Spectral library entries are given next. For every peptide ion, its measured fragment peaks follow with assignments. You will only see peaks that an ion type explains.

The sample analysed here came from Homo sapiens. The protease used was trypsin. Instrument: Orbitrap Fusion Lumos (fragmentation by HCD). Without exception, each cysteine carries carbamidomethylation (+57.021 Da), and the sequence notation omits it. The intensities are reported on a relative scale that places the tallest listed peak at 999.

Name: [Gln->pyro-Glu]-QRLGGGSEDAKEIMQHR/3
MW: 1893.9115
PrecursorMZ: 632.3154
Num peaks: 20
110.072 53 immonium H
175.119 340 y(1)
200.139 174 int. AK
286.140 75 y(4)^2
312.175 78 y(2)
440.240 104 y(3)
506.770 154 y(8)^2
552.296 93 b(6)
571.279 517 y(4)
597.284 126 b(12)-18^2
606.289 171 b(12)^2
611.325 99 a(7)
639.325 115 b(7)
684.365 502 y(5)
768.369 238 b(8)
795.395 122 y(6)-18
813.406 689 y(6)
883.395 999 b(9)
941.499 152 y(7)
954.425 365 b(10)
Match probability: 99%

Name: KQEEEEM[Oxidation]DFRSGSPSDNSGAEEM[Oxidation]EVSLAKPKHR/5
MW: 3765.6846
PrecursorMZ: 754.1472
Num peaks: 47
145.061 65 int. SG
175.119 282 y(1)
200.139 73 int. AK
201.087 75 int. AE
202.082 68 int. NS
230.078 85 int. DN
239.149 66 b(2)-18
240.134 109 b(2)-17
257.159 65 b(2)
258.108 90 int. QE
277.085 174 int. EM[Oxidation]
300.119 102 int. PSD
312.181 110 y(2)
376.155 62 int. M[Oxidation]EV
386.206 88 b(3)
388.120 116 int. EEM[Oxidation]-18
406.131 80 int. EEM[Oxidation]
414.167 73 int. PSDN
468.793 222 y(8)^2
518.329 129 y(9)^2
520.297 118 y(4)-17
537.327 999 y(4)
573.847 67 y(10)-18^2
574.348 76 y(10)-18^2 M+1
582.851 101 y(10)^2
624.370 165 y(11)-64^2
644.287 86 b(5)
656.368 165 y(11)^2
665.422 298 y(5)
688.887 88 y(12)-64^2
712.385 95 y(12)-17^2
720.888 160 y(12)^2
736.463 431 y(6)
773.337 82 b(6)
776.310 99 b(21)^3
785.337 371 b(13)^2
788.927 76 y(14)-64^2
820.923 115 y(14)^2
860.961 92 y(16)-64^2
868.874 112 b(15)-17^2
892.954 150 y(16)^2
934.891 243 b(16)^2
936.578 591 y(8)
1035.423 108 b(18)^2
1035.647 182 y(9)
1077.466 78 b(29)^3
1164.692 131 y(10)
Match probability: 99%

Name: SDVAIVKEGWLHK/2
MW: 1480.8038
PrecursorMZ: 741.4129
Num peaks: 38
110.071 474 immonium H
129.102 310 y(1)-18
130.086 54 y(1)-17
147.113 109 y(1)
157.134 86 int. AI-28
159.092 43 immonium W
171.113 64 int. VA
175.072 61 a(2)
185.129 85 int. AI
203.067 279 b(2)
228.171 61 int. VK
251.151 86 int. LH
266.162 262 y(2)-18
274.141 82 a(3)
284.172 311 y(2)
284.200 51 int. VAI
286.140 57 int. DVA
302.136 999 b(3)
345.178 60 a(4)
355.164 42 b(4)-18
373.172 843 b(4)
397.258 91 y(3)
458.260 89 a(5)
486.255 264 b(5)
498.787 51 y(8)^2
583.336 76 y(4)
585.323 73 b(6)
590.848 69 y(10)^2
640.364 223 y(5)
751.393 216 y(6)-18
769.402 277 y(6)
842.467 35 b(8)
879.487 62 y(7)-18
897.500 383 y(7)
978.549 60 y(8)-18
996.567 478 y(8)
1109.645 172 y(9)
1180.685 169 y(10)
Match probability: 99%

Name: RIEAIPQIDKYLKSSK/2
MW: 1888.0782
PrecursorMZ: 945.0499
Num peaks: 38
129.102 758 y(1)-18
136.076 168 immonium Y
147.113 108 y(1)
226.119 339 int. PQ
234.145 122 y(2)
242.187 90 int. LK
244.130 105 int. DK
303.167 74 y(3)-18
321.178 423 y(3)
339.204 76 int. IPQ
357.216 63 int. IDK
399.236 220 b(3)
431.261 61 y(4)-18
449.272 292 y(4)
453.247 168 b(4)-17
454.231 199 int. PQID
470.273 265 b(4)
492.283 83 int. YLKS
555.365 399 a(5)
562.362 130 y(5)
566.331 86 b(5)-17
582.329 122 int. PQIDK
583.358 999 b(5)
655.370 254 b(11)-18^2
664.377 284 b(11)^2
720.911 101 b(12)^2
725.417 87 y(6)
791.447 116 b(7)-17
808.470 266 b(7)
858.487 145 y(15)-17^2
893.558 278 a(8)
921.558 258 b(8)
936.537 122 precursor-17^2
1019.556 95 b(9)-17
1036.581 938 b(9)
1164.669 256 b(10)
1412.826 237 a(12)
1440.818 82 b(12)
Match probability: 99%